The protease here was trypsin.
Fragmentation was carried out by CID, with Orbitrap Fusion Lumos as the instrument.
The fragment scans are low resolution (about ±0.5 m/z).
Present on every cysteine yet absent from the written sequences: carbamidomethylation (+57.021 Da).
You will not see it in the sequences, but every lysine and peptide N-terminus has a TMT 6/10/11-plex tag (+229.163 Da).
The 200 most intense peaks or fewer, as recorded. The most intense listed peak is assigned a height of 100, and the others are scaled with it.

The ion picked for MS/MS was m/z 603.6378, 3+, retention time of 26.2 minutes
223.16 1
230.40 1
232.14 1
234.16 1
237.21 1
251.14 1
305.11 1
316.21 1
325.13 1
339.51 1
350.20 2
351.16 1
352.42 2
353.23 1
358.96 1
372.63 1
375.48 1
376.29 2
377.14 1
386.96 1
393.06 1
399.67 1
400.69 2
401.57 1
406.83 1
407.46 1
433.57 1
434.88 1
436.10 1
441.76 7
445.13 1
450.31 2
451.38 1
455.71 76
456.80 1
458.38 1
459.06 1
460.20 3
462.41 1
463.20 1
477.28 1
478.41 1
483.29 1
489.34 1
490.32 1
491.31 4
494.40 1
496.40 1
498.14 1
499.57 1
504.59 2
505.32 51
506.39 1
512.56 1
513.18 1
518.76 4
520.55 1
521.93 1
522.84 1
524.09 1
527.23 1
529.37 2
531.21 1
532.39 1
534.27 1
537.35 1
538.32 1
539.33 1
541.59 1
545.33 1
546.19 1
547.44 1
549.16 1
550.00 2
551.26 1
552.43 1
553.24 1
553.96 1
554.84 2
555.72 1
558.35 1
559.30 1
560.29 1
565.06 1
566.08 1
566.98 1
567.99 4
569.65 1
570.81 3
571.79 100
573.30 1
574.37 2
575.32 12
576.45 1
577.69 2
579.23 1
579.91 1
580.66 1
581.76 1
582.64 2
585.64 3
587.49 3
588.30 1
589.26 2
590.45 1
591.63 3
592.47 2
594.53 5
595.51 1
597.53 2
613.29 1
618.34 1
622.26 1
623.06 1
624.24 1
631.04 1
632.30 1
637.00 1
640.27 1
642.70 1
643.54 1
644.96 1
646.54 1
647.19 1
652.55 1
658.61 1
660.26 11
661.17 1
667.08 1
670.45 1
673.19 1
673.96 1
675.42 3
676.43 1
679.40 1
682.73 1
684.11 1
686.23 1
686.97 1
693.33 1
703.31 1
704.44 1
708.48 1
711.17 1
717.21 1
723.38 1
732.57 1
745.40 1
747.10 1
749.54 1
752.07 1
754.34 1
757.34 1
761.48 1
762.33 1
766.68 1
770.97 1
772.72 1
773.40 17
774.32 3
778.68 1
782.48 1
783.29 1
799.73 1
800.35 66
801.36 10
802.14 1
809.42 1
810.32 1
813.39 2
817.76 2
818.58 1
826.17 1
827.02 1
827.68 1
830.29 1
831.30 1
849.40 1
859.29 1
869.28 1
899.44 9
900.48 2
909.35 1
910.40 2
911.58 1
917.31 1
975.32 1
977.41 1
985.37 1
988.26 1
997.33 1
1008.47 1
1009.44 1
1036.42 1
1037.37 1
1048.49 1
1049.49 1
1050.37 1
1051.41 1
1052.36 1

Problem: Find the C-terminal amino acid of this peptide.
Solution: The residue is arginine (R).

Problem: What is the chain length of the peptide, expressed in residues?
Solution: It contains 14 residues.

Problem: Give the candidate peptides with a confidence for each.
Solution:
  DDAEIHVPEEQAAR - 99%

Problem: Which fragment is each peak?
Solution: 400.69 -> y7^2+; 455.71 -> b6^2+; 460.20 -> b2; 505.32 -> b7^2+; 518.76 -> y9^2+; 574.37 -> y5; 575.32 -> y10^2+; 660.26 -> b4; 661.17 -> b4 M+1; 675.42 -> y12^2+; 773.40 -> b5; 774.32 -> b5 M+1; 800.35 -> y7; 801.36 -> y7 M+1; 899.44 -> y8; 900.48 -> y8 M+1; 910.40 -> b6; 911.58 -> b6 M+1

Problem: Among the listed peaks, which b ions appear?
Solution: b2, b4, b5, b6 and b7.